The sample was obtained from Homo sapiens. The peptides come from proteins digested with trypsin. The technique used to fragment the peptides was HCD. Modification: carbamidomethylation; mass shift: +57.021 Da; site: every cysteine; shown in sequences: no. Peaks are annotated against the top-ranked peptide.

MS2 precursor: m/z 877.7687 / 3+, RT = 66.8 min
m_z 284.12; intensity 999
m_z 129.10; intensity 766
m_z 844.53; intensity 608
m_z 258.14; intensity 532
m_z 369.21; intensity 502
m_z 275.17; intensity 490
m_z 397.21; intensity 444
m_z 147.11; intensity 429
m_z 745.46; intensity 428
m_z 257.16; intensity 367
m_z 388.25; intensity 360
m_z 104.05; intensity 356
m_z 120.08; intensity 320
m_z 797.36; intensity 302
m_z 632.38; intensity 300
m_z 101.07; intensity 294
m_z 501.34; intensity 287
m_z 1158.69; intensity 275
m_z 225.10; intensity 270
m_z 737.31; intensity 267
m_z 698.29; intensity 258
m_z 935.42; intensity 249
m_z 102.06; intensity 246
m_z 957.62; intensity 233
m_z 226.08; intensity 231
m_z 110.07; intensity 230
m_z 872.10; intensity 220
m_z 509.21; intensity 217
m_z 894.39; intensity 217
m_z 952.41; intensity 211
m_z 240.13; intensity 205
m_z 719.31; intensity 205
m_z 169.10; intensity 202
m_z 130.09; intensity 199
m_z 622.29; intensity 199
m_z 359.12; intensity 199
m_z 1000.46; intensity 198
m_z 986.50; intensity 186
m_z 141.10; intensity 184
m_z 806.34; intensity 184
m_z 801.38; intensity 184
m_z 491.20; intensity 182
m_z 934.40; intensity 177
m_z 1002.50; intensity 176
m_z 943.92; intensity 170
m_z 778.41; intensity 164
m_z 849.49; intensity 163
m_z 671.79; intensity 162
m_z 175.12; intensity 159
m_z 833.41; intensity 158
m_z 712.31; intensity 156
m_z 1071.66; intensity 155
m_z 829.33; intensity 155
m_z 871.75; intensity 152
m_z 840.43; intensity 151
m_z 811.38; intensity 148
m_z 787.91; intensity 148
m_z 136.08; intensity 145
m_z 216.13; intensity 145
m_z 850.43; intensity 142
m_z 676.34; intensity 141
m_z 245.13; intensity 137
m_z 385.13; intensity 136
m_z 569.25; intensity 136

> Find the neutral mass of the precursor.
A neutral mass of 2630.284 Da follows from (m/z − 1.00728) × 3.

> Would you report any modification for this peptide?
Yes, it bears oxidation on M10.

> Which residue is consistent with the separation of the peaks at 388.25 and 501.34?
Spacing 113.09 -> leucine or isoleucine (L/I), residue mass 113.08.

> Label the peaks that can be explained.
imm Q: 101.07
a1: 102.06
imm M: 104.05
imm H: 110.07
y1-H2O: 129.10
y1-NH3: 130.09
y1: 147.11
b2-H2O: 226.08
internal LM: 245.13
y2-H2O: 257.16
y2-NH3: 258.14
y2: 275.17
y3: 388.25
b4-H2O: 491.20
y4: 501.34
b4: 509.21
b5: 622.29
y5: 632.38
b11^2+: 671.79
b6-H2O: 719.31
y6: 745.46
b7-H2O: 806.34
b14-NH3^2+: 829.33
y7: 844.53
precursor-NH3^3+: 872.10
b15^2+: 894.39
b8-H2O: 934.40
b16-NH3^2+: 935.42
b16^2+: 943.92
b8: 952.41
y8: 957.62
b17^2+: 1000.46
y9: 1071.66
y10: 1158.69

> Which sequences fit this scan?
ENQHLDSQKM[Oxidation]DMSNIVLMLIQK (90%) or ENQHLDSQKMDM[Oxidation]SNIVLMLIQK (5%)

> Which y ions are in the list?
y1, y2, y3, y4, y5, y6, y7, y8, y9 and y10.